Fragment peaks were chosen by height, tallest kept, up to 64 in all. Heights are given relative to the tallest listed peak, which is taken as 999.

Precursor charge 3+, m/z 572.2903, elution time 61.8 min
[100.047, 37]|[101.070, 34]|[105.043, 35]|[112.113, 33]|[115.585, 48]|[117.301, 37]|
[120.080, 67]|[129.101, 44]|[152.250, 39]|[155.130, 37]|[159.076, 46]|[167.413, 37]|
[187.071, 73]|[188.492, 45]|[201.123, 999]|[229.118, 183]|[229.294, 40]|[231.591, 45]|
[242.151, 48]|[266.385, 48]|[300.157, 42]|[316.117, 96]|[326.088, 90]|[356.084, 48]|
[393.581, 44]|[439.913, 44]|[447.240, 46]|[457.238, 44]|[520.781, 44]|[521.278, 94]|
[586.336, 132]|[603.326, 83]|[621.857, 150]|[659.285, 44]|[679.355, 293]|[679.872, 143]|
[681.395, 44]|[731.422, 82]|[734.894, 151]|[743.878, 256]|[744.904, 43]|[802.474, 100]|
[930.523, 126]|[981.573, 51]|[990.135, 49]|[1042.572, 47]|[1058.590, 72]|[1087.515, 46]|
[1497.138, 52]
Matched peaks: y10^2 = 586.336 | y12^2 = 679.355 | y13^2 = 743.878 | b2 = 229.118 | y4-NH3 = 457.238 | y9-H2O^2 = 520.781 | y9-NH3^2 = 521.278 | a2 = 201.123 | int DA-CO = 159.076 | int DA = 187.071 | int LQ = 242.151 | int DAL = 300.157 | imm(Q) = 101.070
Interpretation: DLEDALQQAKEDLAR
Confidence: 0.60

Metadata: Sample species: Homo sapiens. Fragmentation used: HCD.